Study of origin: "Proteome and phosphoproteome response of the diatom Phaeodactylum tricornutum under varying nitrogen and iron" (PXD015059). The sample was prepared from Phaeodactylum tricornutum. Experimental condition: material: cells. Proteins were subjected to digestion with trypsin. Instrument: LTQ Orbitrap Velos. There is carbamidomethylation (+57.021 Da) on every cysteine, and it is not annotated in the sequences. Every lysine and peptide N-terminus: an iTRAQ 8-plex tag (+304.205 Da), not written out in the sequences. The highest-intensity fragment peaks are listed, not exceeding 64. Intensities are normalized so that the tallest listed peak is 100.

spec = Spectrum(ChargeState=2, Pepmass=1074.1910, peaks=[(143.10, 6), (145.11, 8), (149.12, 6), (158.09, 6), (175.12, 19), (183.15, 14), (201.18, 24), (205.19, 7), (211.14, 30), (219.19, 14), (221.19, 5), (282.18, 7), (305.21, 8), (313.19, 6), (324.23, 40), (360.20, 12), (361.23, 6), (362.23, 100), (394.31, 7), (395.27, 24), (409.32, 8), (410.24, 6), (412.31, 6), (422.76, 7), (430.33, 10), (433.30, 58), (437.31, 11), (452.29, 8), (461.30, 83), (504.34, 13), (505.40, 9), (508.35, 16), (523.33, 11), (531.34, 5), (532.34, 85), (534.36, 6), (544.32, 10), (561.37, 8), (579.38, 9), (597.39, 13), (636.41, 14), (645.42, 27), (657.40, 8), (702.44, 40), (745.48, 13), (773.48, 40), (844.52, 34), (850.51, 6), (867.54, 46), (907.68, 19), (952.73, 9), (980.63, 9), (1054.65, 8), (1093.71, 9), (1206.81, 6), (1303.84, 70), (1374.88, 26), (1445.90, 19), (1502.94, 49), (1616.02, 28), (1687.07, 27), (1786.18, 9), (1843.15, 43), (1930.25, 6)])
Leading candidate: GVALGAAPLLLPLLALGAGR
Chance of being right: 90%
Other contenders: none in contention
Modified residues: only the fixed ones; Elemental formula: C93[13C]7H175N26[15N]O24; Monoisotopic mass: 2146.3508 Da; Precursor error: +7.7 ppm; Intensity explained: 77%; Bond coverage: 15 of 19; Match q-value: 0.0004; Protein's organism: Phaeodactylum tricornutum; Precursor neutral mass: 2146.367 Da; Residues the ladder does not order: P12-L13, A15-L16, G17-G19
Labelled peaks:
- 362.23: b1
- 532.34: b3
- 461.30: b2
- 1303.84: y13
- 433.30: a2
- 1502.94: y16
- 867.54: y9
- 324.23: int(PLL)
- 702.44: b5
- 773.48: b6
- 844.52: b7
- 211.14: int(PL)
- 1616.02: y17
- 1687.07: y18
- 645.42: b4
- 1374.88: y14
- 395.27: int(APLL)
- 175.12: y1
- 1445.90: y15
- 508.35: int(PLLAL)
- 183.15: int(PL-CO)
- 745.48: a6
- 504.34: a3
- 360.20: y4
- 437.31: int(PLLL)
- 544.32: y6
- 1093.71: y11
- 980.63: y10
- 1054.65: b9
- 657.40: y7
- 282.18: int(APL)
- 158.09: y1-NH3
- 1206.81: y12
- 850.51: y9-NH3